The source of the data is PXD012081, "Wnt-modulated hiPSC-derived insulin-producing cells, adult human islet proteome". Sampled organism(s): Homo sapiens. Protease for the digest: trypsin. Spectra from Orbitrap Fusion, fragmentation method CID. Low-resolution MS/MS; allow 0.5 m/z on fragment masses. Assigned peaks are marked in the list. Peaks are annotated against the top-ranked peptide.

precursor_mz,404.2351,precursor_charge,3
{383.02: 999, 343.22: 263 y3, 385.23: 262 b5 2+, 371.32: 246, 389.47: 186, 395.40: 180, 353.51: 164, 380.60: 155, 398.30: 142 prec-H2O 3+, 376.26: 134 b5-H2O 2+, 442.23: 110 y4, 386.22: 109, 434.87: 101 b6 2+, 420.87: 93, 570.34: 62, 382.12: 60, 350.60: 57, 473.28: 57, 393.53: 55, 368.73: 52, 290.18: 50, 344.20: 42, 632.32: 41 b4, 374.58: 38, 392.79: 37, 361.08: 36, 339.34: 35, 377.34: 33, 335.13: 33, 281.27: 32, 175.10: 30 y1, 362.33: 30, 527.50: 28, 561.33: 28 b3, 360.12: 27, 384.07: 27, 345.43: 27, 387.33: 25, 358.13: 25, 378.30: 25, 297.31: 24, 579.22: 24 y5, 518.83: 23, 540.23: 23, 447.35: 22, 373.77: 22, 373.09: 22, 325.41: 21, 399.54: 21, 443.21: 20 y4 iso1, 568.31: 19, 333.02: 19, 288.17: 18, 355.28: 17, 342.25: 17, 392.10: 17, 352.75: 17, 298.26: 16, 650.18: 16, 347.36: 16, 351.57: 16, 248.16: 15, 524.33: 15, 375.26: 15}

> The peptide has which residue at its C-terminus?
R, that is, arginine.

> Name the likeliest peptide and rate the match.
[+229.1629]-AIM[+15.9949]AHVPAR, confident

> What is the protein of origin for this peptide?
Espin-like protein (ESPNL, Q6ZVH7), residues 813 to 821.